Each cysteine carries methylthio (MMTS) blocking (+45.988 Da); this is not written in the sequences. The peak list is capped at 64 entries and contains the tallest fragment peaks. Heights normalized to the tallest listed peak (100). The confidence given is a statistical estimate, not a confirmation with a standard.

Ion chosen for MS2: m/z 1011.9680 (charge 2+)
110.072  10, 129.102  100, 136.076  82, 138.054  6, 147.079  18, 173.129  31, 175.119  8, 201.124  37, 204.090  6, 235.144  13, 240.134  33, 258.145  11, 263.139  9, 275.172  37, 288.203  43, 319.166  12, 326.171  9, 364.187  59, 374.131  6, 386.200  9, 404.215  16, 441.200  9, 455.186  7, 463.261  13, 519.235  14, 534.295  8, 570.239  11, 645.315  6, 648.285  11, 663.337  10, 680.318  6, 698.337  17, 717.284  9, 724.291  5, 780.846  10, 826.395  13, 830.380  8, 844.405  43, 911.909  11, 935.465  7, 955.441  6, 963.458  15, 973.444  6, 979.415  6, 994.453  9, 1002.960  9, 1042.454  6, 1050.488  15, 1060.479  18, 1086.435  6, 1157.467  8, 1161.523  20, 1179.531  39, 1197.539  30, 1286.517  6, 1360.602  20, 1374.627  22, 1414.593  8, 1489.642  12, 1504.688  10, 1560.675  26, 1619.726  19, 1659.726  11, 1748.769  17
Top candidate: SLYVAEYHSEPVEDEKQ (very high)
Modified residues: none
Formula: C89H131N21O33
Precursor mass error: -0.2 ppm
Backbone bonds with an ion: 14 of 16
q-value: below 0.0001
Observed mass: 2021.921 Da
Peak labels: {"147.079": "y(1)+", "275.172": "y(2)+", "404.215": "y(3)+", "648.285": "y(5)+", "844.405": "y(7)+", "973.444": "y(8)+", "1060.479": "y(9)+", "1197.539": "y(10)+", "1360.602": "y(11)+", "1489.642": "y(12)+", "1560.675": "y(13)+", "780.846": "y(13)++", "830.380": "y(14)++", "911.909": "y(15)++", "201.124": "b(2)+", "364.187": "b(3)+", "534.295": "b(5)+", "663.337": "b(6)+", "826.395": "b(7)+", "963.458": "b(8)+", "1050.488": "b(9)+", "1179.531": "b(10)+", "1504.688": "b(13)+", "1619.726": "b(14)+", "1748.769": "b(15)+", "258.145": "y(2)-NH3+", "386.200": "y(3)-H2O+", "955.441": "y(8)-H2O+", "1161.523": "b(10)-H2O+", "173.129": "a(2)+", "935.465": "a(8)+", "1002.960": "precursor-H2O++", "235.144": "int. YV-CO", "263.139": "int. YV", "326.171": "int. EPV", "441.200": "int. PVED", "570.239": "int. PVEDE", "698.337": "int. PVEDEK", "110.072": "H immonium", "136.076": "Y immonium"}

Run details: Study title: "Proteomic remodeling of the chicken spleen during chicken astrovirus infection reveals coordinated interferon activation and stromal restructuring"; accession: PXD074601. Derived from Gallus gallus. Conditions of this sample: strain: specific-pathogen-free White Leghorn; material: spleen; time: 4 days post-infection. Proteins were digested with trypsin. The spectra were recorded on Q Exactive.